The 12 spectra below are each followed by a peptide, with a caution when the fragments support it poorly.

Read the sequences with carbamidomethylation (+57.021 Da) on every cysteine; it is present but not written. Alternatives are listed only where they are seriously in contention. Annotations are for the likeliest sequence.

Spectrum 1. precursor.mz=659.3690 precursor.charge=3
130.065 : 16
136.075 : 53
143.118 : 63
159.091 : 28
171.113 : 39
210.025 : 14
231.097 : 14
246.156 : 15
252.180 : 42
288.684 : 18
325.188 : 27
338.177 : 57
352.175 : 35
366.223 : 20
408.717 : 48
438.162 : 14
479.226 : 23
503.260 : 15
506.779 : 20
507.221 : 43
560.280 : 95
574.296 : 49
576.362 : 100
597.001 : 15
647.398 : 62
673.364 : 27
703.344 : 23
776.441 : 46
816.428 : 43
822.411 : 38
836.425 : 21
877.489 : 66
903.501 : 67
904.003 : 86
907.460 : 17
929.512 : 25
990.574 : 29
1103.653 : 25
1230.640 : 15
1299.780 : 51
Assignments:
143.118: a2
171.113: b2
252.180: y2
288.684: y5 2+
325.188: int. PLN
366.223: y3
576.362: y5
647.398: y6
703.344: int. PEEHPI
776.441: y7
877.489: y8
903.501: y16 2+
904.003: y16 2+ iso1
990.574: y9
1103.653: y10
ID: VAPEEHPILLTEAPLNPK[Label:13C(6)15N(2)]
Assignment confidence: very strong
Formula: C84[13C]6H146N20[15N]2O27; Observed mass: 1975.085 Da; Order not fixed by the main ion series: V1-A2, P3-I8, P14-L15, P17-K18

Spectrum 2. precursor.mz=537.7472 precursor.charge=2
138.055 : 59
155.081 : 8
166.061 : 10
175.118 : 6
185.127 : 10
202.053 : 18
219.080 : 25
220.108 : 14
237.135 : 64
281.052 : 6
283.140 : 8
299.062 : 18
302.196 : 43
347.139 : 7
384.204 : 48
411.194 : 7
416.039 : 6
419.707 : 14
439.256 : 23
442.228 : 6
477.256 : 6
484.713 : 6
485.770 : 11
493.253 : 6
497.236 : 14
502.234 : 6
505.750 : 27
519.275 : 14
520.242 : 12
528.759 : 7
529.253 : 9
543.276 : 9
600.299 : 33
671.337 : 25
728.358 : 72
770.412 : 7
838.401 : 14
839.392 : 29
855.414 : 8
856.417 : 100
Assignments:
155.081: b2-CH4SO
185.127: y1
219.080: b2
283.140: b3-CH4SO
347.139: b3
419.707: y8-H2O 2+
442.228: y3
502.234: y9 2+
505.750: precursor-CH4SO 2+
543.276: y4
600.299: y5
671.337: y6
728.358: y7
838.401: y8-H2O
839.392: y8-NH3
856.417: y8
ID: AM[Oxidation]QGAGTQER[Label:13C(6)15N(4)]
Assignment confidence: very strong
Formula: C34[13C]6H69N11[15N]4O17S; Observed mass: 1073.480 Da; Order not fixed by the main ion series: Q8-E9

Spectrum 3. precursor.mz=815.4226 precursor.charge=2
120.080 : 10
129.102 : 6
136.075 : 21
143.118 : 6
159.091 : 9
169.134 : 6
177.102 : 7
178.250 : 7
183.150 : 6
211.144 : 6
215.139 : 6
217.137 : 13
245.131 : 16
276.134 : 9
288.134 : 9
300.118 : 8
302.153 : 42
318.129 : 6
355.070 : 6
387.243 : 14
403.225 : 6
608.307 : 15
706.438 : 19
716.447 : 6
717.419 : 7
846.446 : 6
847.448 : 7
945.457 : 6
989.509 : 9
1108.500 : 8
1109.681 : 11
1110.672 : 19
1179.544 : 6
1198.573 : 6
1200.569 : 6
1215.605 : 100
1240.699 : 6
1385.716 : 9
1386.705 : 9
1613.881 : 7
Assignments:
183.150: int. IP-CO
211.144: int. IP
217.137: a2
245.131: b2
302.153: b3
608.307: y10 2+
717.419: y6
846.446: y7
989.509: y8
1198.573: y10-NH3
1215.605: y10
1385.716: y12
ID: IMGIPEE[Methyl]EQMGLLR
Assignment confidence: very weak
Observed mass: 1628.831 Da

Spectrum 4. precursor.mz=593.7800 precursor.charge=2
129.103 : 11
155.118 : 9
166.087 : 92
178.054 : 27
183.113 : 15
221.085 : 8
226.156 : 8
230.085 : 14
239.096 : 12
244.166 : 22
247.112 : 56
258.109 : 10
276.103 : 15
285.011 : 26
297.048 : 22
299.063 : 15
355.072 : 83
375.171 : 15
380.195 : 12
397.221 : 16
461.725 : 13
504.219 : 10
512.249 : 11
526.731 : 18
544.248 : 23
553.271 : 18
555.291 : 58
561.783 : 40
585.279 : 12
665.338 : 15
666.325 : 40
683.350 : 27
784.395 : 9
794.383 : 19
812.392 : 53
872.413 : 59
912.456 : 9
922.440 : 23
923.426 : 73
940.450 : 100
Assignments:
129.103: y1-H2O
183.113: b2-CH4SO
226.156: y2-H2O
244.166: y2
247.112: b2
258.109: int. QE
276.103: int. M[Oxidation]Q
375.171: b3
380.195: y3-NH3
397.221: y3
461.725: y8-H2O 2+
504.219: b4
512.249: y9-CH4SO 2+
544.248: y9 2+
555.291: y5
561.783: precursor-CH4SO 2+
665.338: y6-H2O
666.325: y6-NH3
683.350: y6
794.383: y7-H2O
812.392: y7
922.440: y8-H2O
923.426: y8-NH3
940.450: y8
ID: VM[Oxidation]QEQGTH[Oxidation]PK
Assignment confidence: moderate
Observed mass: 1185.545 Da

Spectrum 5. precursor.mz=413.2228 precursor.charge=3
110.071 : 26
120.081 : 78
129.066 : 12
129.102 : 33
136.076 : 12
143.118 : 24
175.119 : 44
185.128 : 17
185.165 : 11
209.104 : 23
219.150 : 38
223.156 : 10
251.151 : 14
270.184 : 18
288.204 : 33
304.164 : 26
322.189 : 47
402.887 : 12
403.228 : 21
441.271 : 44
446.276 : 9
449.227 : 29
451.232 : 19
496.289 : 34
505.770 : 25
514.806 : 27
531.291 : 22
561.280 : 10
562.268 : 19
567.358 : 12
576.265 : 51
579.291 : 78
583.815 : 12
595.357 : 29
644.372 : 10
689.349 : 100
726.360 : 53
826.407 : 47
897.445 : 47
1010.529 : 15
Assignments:
110.071: imm. H
129.066: b2
175.119: y1
270.184: int. GVL
304.164: y2
322.189: int. LAH
449.227: y7 2+
505.770: y8 2+
576.265: y4
583.815: y10 2+
689.349: y5
826.407: y6
897.445: y7
1010.529: y8
ID: AGVLAHLE[Methyl]EER
Assignment confidence: weak
Also possible: AGVLAHLEE[Methyl]ER, weak
Observed mass: 1236.647 Da

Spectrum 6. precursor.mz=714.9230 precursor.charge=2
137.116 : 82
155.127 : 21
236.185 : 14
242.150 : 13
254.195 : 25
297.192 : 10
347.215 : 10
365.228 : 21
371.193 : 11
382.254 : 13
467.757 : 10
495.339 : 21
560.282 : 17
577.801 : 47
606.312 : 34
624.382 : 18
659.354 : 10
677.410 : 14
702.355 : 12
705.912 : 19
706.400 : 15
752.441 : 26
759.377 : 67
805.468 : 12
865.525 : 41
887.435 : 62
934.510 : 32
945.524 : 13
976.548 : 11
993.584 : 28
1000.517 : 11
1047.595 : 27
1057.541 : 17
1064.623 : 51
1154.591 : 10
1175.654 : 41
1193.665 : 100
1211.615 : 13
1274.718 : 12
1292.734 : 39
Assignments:
137.116: y1-H2O
155.127: y1
236.185: b2
242.150: int. QL
254.195: y2
347.215: b3-H2O
365.228: b3
371.193: int. LQE
382.254: y3
467.757: b8 2+
495.339: y4
624.382: y5
677.410: b6
752.441: y6
805.468: b7
865.525: y7
934.510: b8
993.584: y8
1047.595: b9
1064.623: y9
1175.654: b10
1193.665: y10
1274.718: b11
1292.734: y11
ID: K[Label:13C(6)15N(2)]VEAQLQELQVK[Label:13C(6)15N(2)]
Assignment confidence: very strong
Formula: C50[13C]12H109N13[15N]4O20; Observed mass: 1427.831 Da; Order not fixed by the main ion series: none

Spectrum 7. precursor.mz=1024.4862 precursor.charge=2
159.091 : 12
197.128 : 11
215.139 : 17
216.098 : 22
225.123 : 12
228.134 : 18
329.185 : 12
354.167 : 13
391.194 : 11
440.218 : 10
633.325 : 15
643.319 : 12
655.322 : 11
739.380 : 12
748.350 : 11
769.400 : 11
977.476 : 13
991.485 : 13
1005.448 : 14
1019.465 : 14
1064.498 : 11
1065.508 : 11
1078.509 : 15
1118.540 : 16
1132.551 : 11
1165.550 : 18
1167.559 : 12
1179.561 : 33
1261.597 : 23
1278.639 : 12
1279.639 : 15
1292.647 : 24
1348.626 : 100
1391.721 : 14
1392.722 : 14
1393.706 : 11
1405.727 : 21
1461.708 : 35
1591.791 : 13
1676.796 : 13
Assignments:
215.139: a2
216.098: int. SQ
225.123: b2-H2O
329.185: int. SQI
354.167: b3-H2O
391.194: y3
633.325: y5
748.350: y6
1019.465: y8
1132.551: y9
1261.597: y10
1348.626: y11
1461.708: y12
1676.796: y14
ID: ELESQISELQE[Methyl]DLESER
Assignment confidence: weak
Also possible: ELESQISE[Methyl]LQEDLESER, very weak
Observed mass: 2046.958 Da

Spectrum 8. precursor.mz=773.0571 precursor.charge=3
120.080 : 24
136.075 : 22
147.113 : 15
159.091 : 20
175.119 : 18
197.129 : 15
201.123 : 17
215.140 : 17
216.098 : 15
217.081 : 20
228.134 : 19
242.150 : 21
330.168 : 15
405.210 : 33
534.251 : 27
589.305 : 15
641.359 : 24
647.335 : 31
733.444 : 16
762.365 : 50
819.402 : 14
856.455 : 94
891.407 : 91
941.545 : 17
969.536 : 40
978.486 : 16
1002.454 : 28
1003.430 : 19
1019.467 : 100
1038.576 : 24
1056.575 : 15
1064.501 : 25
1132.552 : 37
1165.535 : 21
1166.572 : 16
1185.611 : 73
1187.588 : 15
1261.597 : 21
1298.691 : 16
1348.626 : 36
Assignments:
175.119: y1
201.123: int. IS
216.098: int. SQ
217.081: int. ES
242.150: int. QI
330.168: int. LES
405.210: y3
534.251: y4
641.359: b5
647.335: y5
762.365: y6
856.455: b7
891.407: y7
941.545: a8
969.536: b8
1019.467: y8
1056.575: b9
1132.552: y9
1185.611: b10
1261.597: y10
1298.691: b11
1348.626: y11
ID: IRELESQISELQEDLESE[Methyl]R
Assignment confidence: strong
Formula: C96H161N27O39; Observed mass: 2316.149 Da; Order not fixed by the main ion series: I1-E5, S6-Q7, S17-E18

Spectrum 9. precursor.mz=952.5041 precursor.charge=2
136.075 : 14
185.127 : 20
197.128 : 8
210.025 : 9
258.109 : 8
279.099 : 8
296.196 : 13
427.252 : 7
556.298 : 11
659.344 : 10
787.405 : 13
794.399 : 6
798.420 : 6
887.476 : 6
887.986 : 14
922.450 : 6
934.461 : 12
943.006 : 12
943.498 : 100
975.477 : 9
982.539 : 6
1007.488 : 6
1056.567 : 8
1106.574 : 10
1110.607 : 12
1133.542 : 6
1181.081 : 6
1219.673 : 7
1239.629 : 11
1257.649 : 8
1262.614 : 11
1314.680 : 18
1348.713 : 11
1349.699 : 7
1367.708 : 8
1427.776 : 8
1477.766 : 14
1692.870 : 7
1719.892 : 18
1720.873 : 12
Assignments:
185.127: y1
258.109: b2
427.252: y3
556.298: y4
787.405: b13-NH3 2+
794.399: b6
798.420: y6
887.986: y14 2+
922.450: b7
943.498: precursor-H2O 2+
975.477: b8-H2O
982.539: y8
1106.574: b9
1110.607: y9
1219.673: b10
1239.629: y10
1348.713: b11
1349.699: y11-H2O
1367.708: y11
1477.766: b12
1719.892: b14
ID: EQLR[Label:13C(6)15N(4)]QEQALLEEIER[Label:13C(6)15N(4)]
Assignment confidence: very strong
Formula: C67[13C]12H134N16[15N]8O29; Observed mass: 1902.994 Da; Order not fixed by the main ion series: L3-R4, A8-L9, I13-E14

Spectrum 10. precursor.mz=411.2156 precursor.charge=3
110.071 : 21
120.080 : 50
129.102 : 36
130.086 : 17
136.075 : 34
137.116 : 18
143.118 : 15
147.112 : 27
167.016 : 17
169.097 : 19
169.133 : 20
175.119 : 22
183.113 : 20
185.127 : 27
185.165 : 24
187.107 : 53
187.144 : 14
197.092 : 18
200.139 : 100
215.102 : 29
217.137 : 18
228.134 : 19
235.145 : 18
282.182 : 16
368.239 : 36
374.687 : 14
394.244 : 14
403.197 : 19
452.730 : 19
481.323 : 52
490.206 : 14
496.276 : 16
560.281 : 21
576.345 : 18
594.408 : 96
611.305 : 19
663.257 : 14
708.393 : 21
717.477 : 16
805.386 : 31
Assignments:
110.071: imm. H
120.080: imm. F
129.102: y1-H2O
130.086: y1-NH3
147.112: y1
187.107: a2
197.092: b2-H2O
215.102: b2
374.687: y6 2+
403.197: y7 2+
452.730: y8 2+
496.276: y4
611.305: y5
805.386: y7
ID: [Delta:H(2)C(2)]-STLVGHDTFTK
Assignment confidence: strong
Observed mass: 1230.625 Da; Order not fixed by the main ion series: S1-T2, T8-T10

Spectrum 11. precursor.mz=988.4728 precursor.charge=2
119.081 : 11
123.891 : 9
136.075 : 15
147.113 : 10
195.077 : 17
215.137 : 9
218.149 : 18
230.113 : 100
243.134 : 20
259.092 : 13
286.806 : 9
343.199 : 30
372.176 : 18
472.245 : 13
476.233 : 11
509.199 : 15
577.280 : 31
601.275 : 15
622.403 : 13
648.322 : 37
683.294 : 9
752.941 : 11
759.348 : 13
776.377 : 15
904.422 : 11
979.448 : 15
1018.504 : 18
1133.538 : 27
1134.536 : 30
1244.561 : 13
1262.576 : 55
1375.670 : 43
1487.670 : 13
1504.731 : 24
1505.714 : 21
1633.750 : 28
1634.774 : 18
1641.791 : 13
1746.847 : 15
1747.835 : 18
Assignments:
147.113: y1
215.137: int. LE-CO
218.149: y2
230.113: b2
243.134: int. LE
259.092: int. EE
343.199: b3
372.176: int. LEE
472.245: b4
476.233: y4
577.280: y5
601.275: b5
648.322: y6
759.348: y7-NH3
776.377: y7
979.448: precursor-H2O 2+
1018.504: y9
1133.538: y10
1134.536: y10 iso1
1244.561: y11-H2O
1262.576: y11
1375.670: y12
1487.670: y13-NH3
1504.731: y13
1633.750: y14
1746.847: y15
ID: TQLEELEDELQATE[Methyl]DAK
Assignment confidence: weak
Also possible: TQLEELEDELQATED[Methyl]AK, very weak
Observed mass: 1974.931 Da

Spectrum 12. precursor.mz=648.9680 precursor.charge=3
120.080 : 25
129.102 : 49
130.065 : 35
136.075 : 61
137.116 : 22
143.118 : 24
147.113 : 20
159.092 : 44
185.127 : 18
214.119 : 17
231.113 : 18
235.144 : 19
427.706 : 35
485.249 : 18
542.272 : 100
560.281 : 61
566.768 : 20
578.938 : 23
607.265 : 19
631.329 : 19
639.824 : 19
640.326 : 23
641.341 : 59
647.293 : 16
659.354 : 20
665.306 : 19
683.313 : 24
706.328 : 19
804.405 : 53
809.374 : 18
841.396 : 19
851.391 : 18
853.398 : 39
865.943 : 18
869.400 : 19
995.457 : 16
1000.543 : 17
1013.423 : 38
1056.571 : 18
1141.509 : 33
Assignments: no assignments
ID: no reliable match
Observed mass: 1943.882 Da

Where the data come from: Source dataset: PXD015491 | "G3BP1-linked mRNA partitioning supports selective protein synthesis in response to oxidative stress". In terms of species, the sample is from Homo sapiens. Digestion: trypsin. The instrument in this experiment was Orbitrap Fusion Lumos; ions were fragmented by HCD.